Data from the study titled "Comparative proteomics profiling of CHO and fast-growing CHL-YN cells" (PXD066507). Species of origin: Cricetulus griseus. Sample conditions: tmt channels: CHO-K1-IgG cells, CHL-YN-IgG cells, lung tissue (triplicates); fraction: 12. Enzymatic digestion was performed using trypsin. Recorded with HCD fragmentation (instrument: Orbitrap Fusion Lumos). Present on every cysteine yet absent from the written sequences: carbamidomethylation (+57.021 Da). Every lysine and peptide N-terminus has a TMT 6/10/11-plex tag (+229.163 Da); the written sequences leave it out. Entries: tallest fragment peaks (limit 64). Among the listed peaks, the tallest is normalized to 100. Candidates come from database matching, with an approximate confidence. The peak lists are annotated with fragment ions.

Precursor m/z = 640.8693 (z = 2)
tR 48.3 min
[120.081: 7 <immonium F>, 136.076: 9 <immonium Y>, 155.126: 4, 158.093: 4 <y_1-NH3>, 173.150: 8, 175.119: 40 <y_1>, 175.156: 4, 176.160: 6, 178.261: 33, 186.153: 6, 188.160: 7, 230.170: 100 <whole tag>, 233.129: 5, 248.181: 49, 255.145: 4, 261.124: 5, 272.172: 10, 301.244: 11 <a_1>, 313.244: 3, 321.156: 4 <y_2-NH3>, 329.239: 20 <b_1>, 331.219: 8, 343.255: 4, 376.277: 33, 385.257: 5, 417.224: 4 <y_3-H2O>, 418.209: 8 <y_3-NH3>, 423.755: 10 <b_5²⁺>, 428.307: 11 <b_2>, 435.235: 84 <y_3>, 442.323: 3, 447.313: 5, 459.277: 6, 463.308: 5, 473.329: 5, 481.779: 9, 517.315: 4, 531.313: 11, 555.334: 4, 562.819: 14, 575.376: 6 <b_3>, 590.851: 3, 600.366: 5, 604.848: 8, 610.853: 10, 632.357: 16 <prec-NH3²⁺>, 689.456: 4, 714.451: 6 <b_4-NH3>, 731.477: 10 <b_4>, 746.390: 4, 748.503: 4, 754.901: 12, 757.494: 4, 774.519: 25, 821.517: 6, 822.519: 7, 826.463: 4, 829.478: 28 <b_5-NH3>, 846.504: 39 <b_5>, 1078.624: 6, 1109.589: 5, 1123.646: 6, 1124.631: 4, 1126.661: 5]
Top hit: VVFRDPYR
Match confidence: very strong
Modifications: only the fixed ones
Calculated mass: 1279.7240 Da
Mass error: +0.0 ppm
Matched intensity: 52%
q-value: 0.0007
Neutral mass: 1279.724 Da
Residues the ladder does not order: P6-Y7